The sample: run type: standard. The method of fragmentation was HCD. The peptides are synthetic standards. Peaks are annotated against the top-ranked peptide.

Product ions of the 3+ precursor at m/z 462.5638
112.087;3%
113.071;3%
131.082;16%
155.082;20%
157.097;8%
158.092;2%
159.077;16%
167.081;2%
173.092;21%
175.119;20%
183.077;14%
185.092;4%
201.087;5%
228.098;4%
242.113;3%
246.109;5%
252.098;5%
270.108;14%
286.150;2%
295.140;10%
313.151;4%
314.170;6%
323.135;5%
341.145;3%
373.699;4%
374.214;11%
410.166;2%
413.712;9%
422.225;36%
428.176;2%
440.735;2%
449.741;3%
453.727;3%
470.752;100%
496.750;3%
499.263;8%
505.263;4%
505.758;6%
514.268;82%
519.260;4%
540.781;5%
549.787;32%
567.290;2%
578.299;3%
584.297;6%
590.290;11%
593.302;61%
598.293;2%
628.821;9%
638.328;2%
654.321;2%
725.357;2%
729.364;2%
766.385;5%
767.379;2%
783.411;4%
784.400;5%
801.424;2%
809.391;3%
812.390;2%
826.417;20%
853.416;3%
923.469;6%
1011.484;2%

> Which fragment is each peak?
y1 at 175.119; y3 at 374.214; y5 at 590.290; y6++ at 373.699; y7++ at 422.225; y8++ at 470.752; y9++ at 514.268; y10++ at 549.787; y11++ at 593.302; y12++ at 628.821; b2 at 201.087; y1-NH3 at 158.092; y2-NH3 at 286.150; y6-NH3 at 729.364; y7-NH3 at 826.417; y7-NH3++ at 413.712; y8-NH3 at 923.469; y9-H2O++ at 505.263; y9-NH3++ at 505.758; y10-H2O++ at 540.781; y11-H2O++ at 584.297; b2-H2O at 183.077; b3-H2O at 270.108; b4-H2O at 341.145; b5-H2O at 428.176; a2 at 173.092; internal AS-CO at 131.082; internal SP-CO at 157.097; internal AS at 159.077; internal SP-H2O at 167.081; internal SP at 185.092; internal SAS-H2O at 228.098; internal SAS at 246.109; internal PPRSE at 567.290; internal PPRSEA at 638.328; immonium R-NH3 at 112.087

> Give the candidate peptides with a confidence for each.
EASASPPRSEAQR, probability 99%

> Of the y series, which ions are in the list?
y1, y3, y5, y6, y7, y8, y9, y10, y11 and y12.

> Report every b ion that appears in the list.
b2.

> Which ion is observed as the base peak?
The peak at m/z 470.752 comes from y8++, that is, the last 8 residues (PPRSEAQR), charge 2+.